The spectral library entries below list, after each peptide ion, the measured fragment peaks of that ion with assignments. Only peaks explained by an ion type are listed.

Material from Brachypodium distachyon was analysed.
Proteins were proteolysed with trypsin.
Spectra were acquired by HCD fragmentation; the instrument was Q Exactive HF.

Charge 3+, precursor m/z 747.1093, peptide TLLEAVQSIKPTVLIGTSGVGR
143.118 64 AV-CO internal
171.113 55 AV internal
175.118 75 y1
187.144 999 a2
197.129 105 b2-H2O
199.106 63 PT internal
200.139 87 VQ-CO internal
215.139 672 b2
216.098 53 QS internal
228.134 87 VQ internal
243.134 135 LE internal
280.165 60 PTV-H2O internal
298.176 58 PTV internal
314.171 135 LEA internal
328.223 121 b3
388.229 104 y4
411.259 53 PTVL internal
439.256 53 b4-H2O
457.266 78 b4
475.263 123 y5
510.294 60 b5-H2O
528.304 72 b5
576.310 162 y6
609.359 56 b6-H2O
615.320 59 y7-H2O
627.373 75 b6
633.332 778 y7
642.884 51 y13++
798.461 65 y16-NH3++
806.971 65 y16++
856.500 59 y17++
859.499 169 y9
892.027 86 y18++
956.547 123 y19++
1013.088 202 y20++
1156.669 460 y12
1284.768 109 y13
Est. probability: 99%

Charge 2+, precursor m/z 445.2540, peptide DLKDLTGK
129.102 999 y1-H2O
130.086 154 y1-NH3
147.113 205 y1
186.123 85 y2-H2O
187.107 25 y2-NH3
201.123 890 a2
204.134 240 y2
215.140 49 LT internal
229.118 100 b2
242.186 39 LK internal
244.129 24 KD internal
305.183 154 y3
322.684 33 y6-NH3++
330.167 27 DLT internal
331.198 55 y6++
357.213 53 b3
387.740 72 y7++
400.252 37 y4-H2O
418.265 96 y4
458.260 30 KDLT internal
472.240 61 b4
515.280 48 y5-H2O
533.293 368 y5
585.322 23 b5
643.376 49 y6-H2O
661.388 360 y6
Est. probability: 99%

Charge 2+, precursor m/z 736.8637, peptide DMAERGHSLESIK
110.072 167 Imm-H
129.102 804 y1-H2O
130.087 420 y1-NH3
147.113 809 y1
219.079 158 a2
247.075 140 b2
260.197 294 y2
338.182 144 HSL internal
347.229 532 y3
442.688 176 b8++
476.276 206 y4
490.223 100 b9-H2O++
499.233 144 b9++
563.751 413 b10++
598.262 999 b11-H2O++
603.254 103 b5
607.268 872 b11++
654.805 205 b12-H2O++
679.347 402 y12++
727.849 333 parent-H2O++
728.351 385 parent-NH3++
797.337 237 b7
884.371 131 b8
969.452 95 a9
997.445 125 b9
1126.496 375 b10
1213.527 202 b11
1298.624 142 a12
1326.603 181 b12
Est. probability: 99%

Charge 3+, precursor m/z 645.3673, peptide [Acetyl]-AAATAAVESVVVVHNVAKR
110.072 147 Imm-H
175.120 540 y1
185.092 999 b2
226.119 213 AAT-H2O internal
228.135 162 a3
244.129 201 AAT internal
256.129 654 b3
339.167 549 b4-H2O
343.198 90 TAAV internal
357.178 208 b4
410.203 315 b5-H2O
587.363 171 y5
604.362 76 y11++
668.888 112 y12++
724.420 334 y6
753.931 143 y14++
823.481 242 y7
922.548 280 y8
1021.618 237 y9
1120.677 119 y10
1207.716 127 y11
Est. probability: 99%